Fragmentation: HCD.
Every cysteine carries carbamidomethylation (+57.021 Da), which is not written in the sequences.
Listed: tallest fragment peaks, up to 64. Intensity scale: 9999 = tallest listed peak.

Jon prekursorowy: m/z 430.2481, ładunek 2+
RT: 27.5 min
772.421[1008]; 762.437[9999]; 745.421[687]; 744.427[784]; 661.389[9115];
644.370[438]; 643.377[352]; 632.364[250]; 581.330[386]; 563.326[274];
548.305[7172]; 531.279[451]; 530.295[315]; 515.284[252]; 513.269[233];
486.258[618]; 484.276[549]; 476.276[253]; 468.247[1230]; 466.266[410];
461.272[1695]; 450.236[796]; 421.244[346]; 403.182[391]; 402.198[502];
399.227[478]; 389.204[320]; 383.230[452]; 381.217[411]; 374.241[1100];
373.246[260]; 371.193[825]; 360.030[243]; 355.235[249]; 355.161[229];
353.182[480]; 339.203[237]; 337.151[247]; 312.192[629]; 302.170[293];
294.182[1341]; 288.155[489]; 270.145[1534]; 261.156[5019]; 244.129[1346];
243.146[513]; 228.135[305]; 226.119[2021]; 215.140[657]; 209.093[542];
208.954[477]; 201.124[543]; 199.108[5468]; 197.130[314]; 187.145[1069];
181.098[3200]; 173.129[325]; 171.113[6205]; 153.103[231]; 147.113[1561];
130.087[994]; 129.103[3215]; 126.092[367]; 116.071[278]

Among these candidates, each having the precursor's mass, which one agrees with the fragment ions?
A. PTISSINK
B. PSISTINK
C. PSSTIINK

A, that is, PTISSINK. Count of matched b and y ions: 11 for A, 5 for B and 5 for C.

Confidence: high
Peaks accounted for: 762.437 = y7, 661.389 = y6, 548.305 = y5, 171.113 = a2, 199.108 = b2, 261.156 = y2, 129.103 = y1-H2O, 181.098 = b2-H2O, 461.272 = y4, 147.113 = y1, 270.145 = int. ISS-H2O, 244.129 = y2-NH3, 294.182 = b3-H2O, 468.247 = b5-H2O, 374.241 = y3, 187.145 = int. TI-CO, 130.087 = y1-NH3, 744.427 = y7-H2O, 215.140 = int. TI, 312.192 = b3, 486.258 = b5, 201.124 = int. IS, 243.146 = y2-H2O, 402.198 = int. SSIN, 288.155 = int. ISS, 399.227 = b4, 531.279 = y5-NH3, 381.217 = b4-H2O, 581.330 = b6-H2O, 643.377 = y6-H2O, 421.244 = p-H2O++, 173.129 = int. IS-CO, 389.204 = int. TISS, 530.295 = y5-H2O, 197.130 = int. TI-H2O, 228.135 = int. IN, 302.170 = int. TIS